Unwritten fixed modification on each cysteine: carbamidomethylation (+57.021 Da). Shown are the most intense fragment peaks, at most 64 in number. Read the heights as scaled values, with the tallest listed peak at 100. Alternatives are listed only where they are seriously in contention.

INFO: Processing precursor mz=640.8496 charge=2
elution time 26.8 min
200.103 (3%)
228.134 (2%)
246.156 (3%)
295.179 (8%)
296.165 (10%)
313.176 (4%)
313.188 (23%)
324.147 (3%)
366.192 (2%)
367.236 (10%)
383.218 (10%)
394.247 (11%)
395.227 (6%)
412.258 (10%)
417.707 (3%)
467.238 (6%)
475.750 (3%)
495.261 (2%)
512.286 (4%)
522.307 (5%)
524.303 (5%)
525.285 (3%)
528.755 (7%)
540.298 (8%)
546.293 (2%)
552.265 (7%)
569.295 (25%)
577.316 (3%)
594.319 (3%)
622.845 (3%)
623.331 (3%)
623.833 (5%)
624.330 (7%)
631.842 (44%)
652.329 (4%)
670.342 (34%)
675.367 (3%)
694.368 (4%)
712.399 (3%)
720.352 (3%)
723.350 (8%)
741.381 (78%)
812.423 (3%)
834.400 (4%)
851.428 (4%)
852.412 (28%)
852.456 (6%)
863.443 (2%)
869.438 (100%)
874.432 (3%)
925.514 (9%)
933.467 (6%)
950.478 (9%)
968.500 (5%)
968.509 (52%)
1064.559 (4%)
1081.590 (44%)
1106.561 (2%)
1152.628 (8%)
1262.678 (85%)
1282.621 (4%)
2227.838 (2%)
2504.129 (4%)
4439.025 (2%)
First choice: QALVQATWHAR (prob. 99%)
Chemical formula: C57H89N19O15
Precursor mass error: +4.8 ppm
Share of listed intensity explained: 69%
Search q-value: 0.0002
Peak annotations: 200.103 = b2 | 228.134 = int(VQ) | 246.156 = y2 | 295.179 = b3-H2O | 296.165 = b3-NH3 | 313.188 = b3 | 324.147 = int(WH) | 366.192 = y3-NH3 | 383.218 = y3 | 394.247 = b4-H2O | 395.227 = b4-NH3 | 412.258 = b4 | 475.750 = y8-H2O++ | 522.307 = b5-H2O | 552.265 = y4-NH3 | 569.295 = y4 | 594.319 = b6-NH3 | 631.842 = precursor-H2O++ | 652.329 = y5-H2O | 670.342 = y5 | 712.399 = b7 | 741.381 = y6 | 851.428 = y7-H2O | 852.412 = y7-NH3 | 869.438 = y7 | 968.509 = y8 | 1064.559 = y9-NH3 | 1081.590 = y9 | 1152.628 = y10

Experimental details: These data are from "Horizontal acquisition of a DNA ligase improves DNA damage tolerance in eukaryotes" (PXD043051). In terms of species, the sample is from Adineta vaga. Sample details: material: whole animal soluble protein extract. Digestion was done with trypsin. The mass spectrometer used for acquisition was timsTOF Pro.